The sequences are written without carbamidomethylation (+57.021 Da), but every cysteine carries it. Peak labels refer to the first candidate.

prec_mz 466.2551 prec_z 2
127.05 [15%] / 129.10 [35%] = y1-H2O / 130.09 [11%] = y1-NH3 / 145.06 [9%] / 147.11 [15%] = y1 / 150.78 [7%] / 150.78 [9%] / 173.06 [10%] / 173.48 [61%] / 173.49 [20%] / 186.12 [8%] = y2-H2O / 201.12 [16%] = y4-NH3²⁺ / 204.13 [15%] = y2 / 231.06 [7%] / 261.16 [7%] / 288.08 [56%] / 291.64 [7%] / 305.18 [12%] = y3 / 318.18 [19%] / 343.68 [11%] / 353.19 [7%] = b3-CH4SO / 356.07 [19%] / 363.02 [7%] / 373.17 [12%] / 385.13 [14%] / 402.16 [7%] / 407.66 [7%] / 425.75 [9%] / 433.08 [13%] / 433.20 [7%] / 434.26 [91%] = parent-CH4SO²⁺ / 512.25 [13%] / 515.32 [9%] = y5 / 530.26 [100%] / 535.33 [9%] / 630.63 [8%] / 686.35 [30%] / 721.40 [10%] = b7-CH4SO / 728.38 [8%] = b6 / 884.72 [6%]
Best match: [+42.0106]-AM[+15.9949]RPITGK
Chance of being right: 90%
PTMs: acetylation on the N-terminus and oxidation on M2; Chemical formula: C39H70N12O12S; Calculated monoisotopic mass: 930.4957 Da; Precursor error: -0.0 ppm; Intensity explained: 32%; From protein: Uncharacterized protein (CHLRE_12g549852v5, A0A2K3D735); Organism: Chlamydomonas reinhardtii; Observed mass: 930.496 Da; Order taken from the database: A1-R3, P4-I5
Probably mixed in: GDDIPDGNK/2 at m/z 465.71, with 173.06 is b2, 261.16 is y2, 288.08 is b3, 318.18 is y3, 433.20 is y4, 530.26 is y5

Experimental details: Sample: Chlamydomonas reinhardtii. Recorded for this sample: material: soluble secretome of mating gametes; extract: SDS-PAGE gel slice, tryptic digest. Cleaved with trypsin. Note that the data were acquired on Orbitrap Fusion with HCD fragmentation.